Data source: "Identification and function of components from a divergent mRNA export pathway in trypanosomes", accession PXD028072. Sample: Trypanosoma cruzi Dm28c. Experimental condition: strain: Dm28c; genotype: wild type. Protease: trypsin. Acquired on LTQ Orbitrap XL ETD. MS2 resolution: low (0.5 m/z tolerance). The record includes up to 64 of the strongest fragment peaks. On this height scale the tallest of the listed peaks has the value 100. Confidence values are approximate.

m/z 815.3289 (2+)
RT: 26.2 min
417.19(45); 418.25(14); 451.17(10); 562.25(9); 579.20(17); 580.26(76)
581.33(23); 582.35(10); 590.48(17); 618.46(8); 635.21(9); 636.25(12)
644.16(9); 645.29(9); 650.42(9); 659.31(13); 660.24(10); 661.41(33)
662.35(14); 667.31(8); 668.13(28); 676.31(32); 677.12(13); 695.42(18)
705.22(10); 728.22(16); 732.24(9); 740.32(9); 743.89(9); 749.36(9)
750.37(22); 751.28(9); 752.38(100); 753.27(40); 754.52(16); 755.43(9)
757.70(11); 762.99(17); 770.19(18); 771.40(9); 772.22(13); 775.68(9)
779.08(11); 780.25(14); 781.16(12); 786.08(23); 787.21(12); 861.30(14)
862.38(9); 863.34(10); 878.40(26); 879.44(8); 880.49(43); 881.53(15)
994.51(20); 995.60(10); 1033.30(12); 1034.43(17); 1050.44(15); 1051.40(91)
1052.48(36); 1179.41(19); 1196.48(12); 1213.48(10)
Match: DYGDQGNQGDYGGQR
ID confidence: very strong, 99%
PTMs: none
Formula: C65H92N22O28
Calculated mass: 1628.6451 Da
Mass error: -1.2 ppm
Share of listed intensity explained: 64%
Cleavages seen: 9 of 14
Order not shown by the fragments: D1-Y2, G3-D4, G12-R15
Peak assignments:
752.38	y7
1051.40	y10
580.26	y5
417.19	y4
880.49	y8
753.27	y7 M+1
1052.48	y10 M+1
676.31	y13++
878.40	b8
581.33	y5 M+1
750.37	b7
994.51	y9
1179.41	y11
695.42	y6
579.20	b5
590.48	y11++
881.53	y8 M+1
1050.44	b10
861.30	b8-NH3
418.25	y4 M+1
1196.48	b11-NH3
636.25	b6
1213.48	b11
995.60	y9 M+1
451.17	b4
732.24	b7-H2O
562.25	b5-NH3 or y5-H2O
862.38	b8-NH3 M+1
751.28	b7 M+1
879.44	b8 M+1